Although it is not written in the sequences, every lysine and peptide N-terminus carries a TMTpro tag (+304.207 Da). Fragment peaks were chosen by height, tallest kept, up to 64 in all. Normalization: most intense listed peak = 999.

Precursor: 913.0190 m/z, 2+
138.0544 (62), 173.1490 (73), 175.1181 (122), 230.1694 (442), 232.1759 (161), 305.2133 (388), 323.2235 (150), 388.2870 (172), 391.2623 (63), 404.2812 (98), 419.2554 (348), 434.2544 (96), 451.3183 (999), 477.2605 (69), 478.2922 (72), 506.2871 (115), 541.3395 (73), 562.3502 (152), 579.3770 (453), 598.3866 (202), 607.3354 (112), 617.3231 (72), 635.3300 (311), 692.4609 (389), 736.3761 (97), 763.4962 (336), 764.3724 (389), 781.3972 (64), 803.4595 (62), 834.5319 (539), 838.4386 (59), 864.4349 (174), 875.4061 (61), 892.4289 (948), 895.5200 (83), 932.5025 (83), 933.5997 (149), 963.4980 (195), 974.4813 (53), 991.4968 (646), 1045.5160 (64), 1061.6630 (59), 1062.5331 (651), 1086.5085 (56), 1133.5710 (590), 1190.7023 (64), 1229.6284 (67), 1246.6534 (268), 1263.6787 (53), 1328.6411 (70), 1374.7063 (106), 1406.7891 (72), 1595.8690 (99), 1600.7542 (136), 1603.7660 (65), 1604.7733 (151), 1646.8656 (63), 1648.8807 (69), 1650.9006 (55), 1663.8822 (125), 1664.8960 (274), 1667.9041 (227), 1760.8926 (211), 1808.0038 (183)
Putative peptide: NSEEQVAALQK
ID confidence: high
Molecular formula: C66[13C]14H135N17[15N]4O26 | Monoisotopic mass: 1824.0238 Da | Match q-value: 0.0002 | Source protein: Golgin subfamily A member 4 (Golga4, Q91VW5) | Protein's organism: Mus musculus
Identified fragments:
138.0544 62 ?
173.1490 73 ?
175.1181 122 ?
230.1694 442 ?
232.1759 161 ?
305.2133 388 cleaved tag
323.2235 150 ?
388.2870 172 ?
391.2623 63 a1
404.2812 98 ?
419.2554 348 b1
434.2544 96 ?
451.3183 999 y1
477.2605 69 ?
478.2922 72 a2
506.2871 115 b2
541.3395 73 ?
562.3502 152 y2-NH3
579.3770 453 y2
598.3866 202 ?
607.3354 112 a3
617.3231 72 b3-H2O
635.3300 311 b3
692.4609 389 y3
736.3761 97 a4
763.4962 336 y4
764.3724 389 b4
781.3972 64 ?
803.4595 62 ?
834.5319 539 y5
838.4386 59 ?
864.4349 174 a5
875.4061 61 b5-NH3
892.4289 948 b5
895.5200 83 ?
932.5025 83 ?
933.5997 149 y6
963.4980 195 a6
974.4813 53 ?
991.4968 646 b6
1045.5160 64 b7-NH3
1061.6630 59 y7
1062.5331 651 b7
1086.5085 56 ?
1133.5710 590 b8
1190.7023 64 y8
1229.6284 67 b9-NH3
1246.6534 268 b9
1263.6787 53 ?
1328.6411 70 ?
1374.7063 106 b10
1406.7891 72 ?
1595.8690 99 ?
1600.7542 136 ?
1603.7660 65 ?
1604.7733 151 ?
1646.8656 63 ?
1648.8807 69 ?
1650.9006 55 ?
1663.8822 125 ?
1664.8960 274 ?
1667.9041 227 ?
1760.8926 211 ?
1808.0038 183 ?

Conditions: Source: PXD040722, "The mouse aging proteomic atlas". Organism: Mus musculus. Sample conditions: strain: C57BL/6J; genotype: wild type; mixed in run: ages 6, 15, 24 and 30 months. Proteolysis was carried out with trypsin. Instrument for these spectra: Orbitrap Fusion Lumos.